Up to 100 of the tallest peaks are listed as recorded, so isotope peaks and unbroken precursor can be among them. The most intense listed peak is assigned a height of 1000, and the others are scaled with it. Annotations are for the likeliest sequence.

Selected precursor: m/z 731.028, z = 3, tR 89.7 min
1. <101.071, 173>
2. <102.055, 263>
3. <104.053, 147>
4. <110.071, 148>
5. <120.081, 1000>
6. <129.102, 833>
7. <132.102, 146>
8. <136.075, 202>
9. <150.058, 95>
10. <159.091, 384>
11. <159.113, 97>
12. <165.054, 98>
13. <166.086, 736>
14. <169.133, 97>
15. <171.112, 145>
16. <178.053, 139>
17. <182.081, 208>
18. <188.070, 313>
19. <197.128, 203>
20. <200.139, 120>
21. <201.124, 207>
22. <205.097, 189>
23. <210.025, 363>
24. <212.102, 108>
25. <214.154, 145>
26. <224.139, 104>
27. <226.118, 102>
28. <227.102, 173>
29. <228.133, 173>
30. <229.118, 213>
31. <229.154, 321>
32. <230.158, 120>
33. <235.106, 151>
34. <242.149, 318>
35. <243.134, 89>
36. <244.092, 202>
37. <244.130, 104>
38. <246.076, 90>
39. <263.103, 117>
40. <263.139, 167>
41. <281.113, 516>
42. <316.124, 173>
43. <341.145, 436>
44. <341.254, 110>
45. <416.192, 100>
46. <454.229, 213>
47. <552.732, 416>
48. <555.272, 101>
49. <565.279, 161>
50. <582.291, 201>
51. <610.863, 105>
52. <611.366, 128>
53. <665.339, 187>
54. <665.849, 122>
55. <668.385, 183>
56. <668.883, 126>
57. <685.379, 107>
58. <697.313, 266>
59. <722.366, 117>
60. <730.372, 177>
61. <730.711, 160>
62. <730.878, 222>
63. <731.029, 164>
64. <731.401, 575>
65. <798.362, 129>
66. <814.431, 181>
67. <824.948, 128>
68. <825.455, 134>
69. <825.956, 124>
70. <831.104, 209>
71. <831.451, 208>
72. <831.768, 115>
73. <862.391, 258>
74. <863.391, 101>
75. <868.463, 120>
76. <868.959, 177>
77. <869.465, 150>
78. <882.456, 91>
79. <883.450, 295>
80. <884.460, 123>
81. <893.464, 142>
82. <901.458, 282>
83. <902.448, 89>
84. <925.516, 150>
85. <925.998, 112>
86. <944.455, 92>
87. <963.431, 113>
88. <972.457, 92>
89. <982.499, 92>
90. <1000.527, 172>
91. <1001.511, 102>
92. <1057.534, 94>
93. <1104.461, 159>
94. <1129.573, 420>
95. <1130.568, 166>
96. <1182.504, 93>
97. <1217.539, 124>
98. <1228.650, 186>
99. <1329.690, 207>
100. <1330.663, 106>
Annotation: 166.086: y(1) +F, 281.113: y(2) +D, 862.391: y(7), 963.431: y(8) +T, 341.254: b(3) +KIV, 685.379: b(7), 814.431: b(8) +E, 901.458: b(9) +S, 1000.527: b(10) +V, 1129.573: b(11) +E, 565.279: b(11)(2+), 1228.650: b(12) +V, 1329.690: b(13) +T, 665.339: b(13)(2+), 263.103: y(2)-H2O, 883.450: b(9)-H2O, 982.499: b(10)-H2O, 731.029: p(3+), 226.118: int VSG-H2O, 244.130: int VSG, 341.145: int PEN, 454.229: int PENL, 582.291: int PENLQ, 697.313: int PENLQD, 101.071: imm(Q), 102.055: imm(E), 120.081: imm(F), 863.391: y(7) iso1, 884.460: b(9)-H2O iso1, 1130.568: b(11) iso1
Match: KIVSGEAESVEVTPENLQDF
How sure: 0.99
Chemical formula: C95H151N23O36
Calculated monoisotopic mass: 2190.0692 Da
Matched intensity: 38%
Neutral mass: 2190.062 Da
Order not fixed by the main ion series: K1-V3, S4-A7, P14-Q18

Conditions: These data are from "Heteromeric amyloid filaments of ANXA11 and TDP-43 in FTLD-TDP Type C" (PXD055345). Organism of origin: Homo sapiens. Recorded for this sample: material: prefrontal cortex, sarkosyl-insoluble filament extract; clinical group: FTLD-TDP type C; extract: sarkosyl-insoluble, chymotrypsin digest; fraction: 1. Digestion enzyme: chymotrypsin. The mass spectrometer used was Q Exactive Plus, with HCD as the fragmentation method.